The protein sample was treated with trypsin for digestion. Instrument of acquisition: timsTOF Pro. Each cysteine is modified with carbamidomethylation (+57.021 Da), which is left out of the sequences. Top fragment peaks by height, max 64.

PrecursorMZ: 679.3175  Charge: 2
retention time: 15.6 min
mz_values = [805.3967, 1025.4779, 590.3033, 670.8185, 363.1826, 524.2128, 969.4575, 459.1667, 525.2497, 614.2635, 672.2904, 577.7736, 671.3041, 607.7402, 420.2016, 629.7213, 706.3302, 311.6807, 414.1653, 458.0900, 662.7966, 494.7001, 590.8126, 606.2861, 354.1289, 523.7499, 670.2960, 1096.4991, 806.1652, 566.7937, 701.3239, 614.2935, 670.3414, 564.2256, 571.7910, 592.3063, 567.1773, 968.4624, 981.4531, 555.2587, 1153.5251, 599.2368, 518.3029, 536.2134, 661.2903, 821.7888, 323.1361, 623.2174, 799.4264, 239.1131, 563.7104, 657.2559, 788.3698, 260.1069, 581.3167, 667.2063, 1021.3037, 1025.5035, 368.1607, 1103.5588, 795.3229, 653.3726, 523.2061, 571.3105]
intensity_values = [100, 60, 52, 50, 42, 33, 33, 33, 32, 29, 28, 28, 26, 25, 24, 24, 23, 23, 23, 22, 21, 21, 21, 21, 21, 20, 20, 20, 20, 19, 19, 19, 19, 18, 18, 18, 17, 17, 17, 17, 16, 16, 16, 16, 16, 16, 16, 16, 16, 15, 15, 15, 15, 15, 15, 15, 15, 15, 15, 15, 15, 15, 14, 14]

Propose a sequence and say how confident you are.
* FGQGYSQGLGTDK, near certain

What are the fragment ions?
m/z 363.18: y3
m/z 420.20: y4
m/z 536.21: b5-NH3
m/z 590.30: y6
m/z 670.82: precursor-NH3 2+
m/z 788.37: y8-NH3
m/z 805.40: y8
m/z 968.46: y9
m/z 1025.48: y10
m/z 1096.50: b11
m/z 1153.53: y11

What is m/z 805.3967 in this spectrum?
You are looking at y8 at m/z 805.3967, which corresponds to the last 8 residues (SQGLGTDK), charge 1+.